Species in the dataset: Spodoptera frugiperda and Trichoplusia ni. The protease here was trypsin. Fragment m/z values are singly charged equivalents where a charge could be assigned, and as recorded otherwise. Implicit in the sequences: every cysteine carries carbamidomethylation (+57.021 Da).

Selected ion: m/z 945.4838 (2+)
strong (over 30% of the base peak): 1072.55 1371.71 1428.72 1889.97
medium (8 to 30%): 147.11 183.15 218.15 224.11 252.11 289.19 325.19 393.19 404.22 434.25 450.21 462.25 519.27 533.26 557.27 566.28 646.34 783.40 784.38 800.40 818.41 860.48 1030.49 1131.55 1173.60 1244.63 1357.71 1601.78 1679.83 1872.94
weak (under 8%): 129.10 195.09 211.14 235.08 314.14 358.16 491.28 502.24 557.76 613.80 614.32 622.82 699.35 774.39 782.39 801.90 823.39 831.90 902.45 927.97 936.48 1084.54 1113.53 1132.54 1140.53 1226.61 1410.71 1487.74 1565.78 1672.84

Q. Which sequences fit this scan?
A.
#1 PINHGPTTPDTLLEDAAK 99%

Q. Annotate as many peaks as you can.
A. 129.10 y1-H2O | 147.11 y1 | 183.15 a2 | 195.09 HG internal | 211.14 b2 | 218.15 y2 | 224.11 NH-CO internal | 252.11 NH internal | 289.19 y3 | 314.14 TPD internal | 325.19 b3 | 358.16 LED internal | 393.19 HGPT internal | 404.22 y4 | 434.25 a4 | 462.25 b4 | 491.28 a5 | 502.24 b5-NH3 | 519.27 b5 | 533.26 y5 | 557.27 b11-H2O++ | 557.76 b11-NH3++ | 566.28 b11++ | 613.80 b12-H2O++ | 622.82 b12++ | 646.34 y6 | 699.35 b7-H2O | 774.39 y15-H2O++ | 783.40 y15++ | 800.40 b8-H2O | 818.41 b8 | 831.90 y16-NH3++ | 860.48 y8 | 936.48 p-H2O++ | 1030.49 b10 | 1072.55 y10 | 1113.53 b11-H2O | 1131.55 b11 | 1173.60 y11 | 1226.61 b12-H2O | 1244.63 b12 | 1357.71 b13 | 1371.71 y13 | 1410.71 y14-H2O | 1428.72 y14 | 1565.78 y15 | 1601.78 b15 | 1672.84 b16 | 1679.83 y16 | 1889.97 p

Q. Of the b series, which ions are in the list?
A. b2, b3, b4, b5, b8, b10, b11, b12, b13, b15 and b16.

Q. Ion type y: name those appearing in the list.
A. y1, y2, y3, y4, y5, y6, y8, y10, y11, y13, y14, y15 and y16.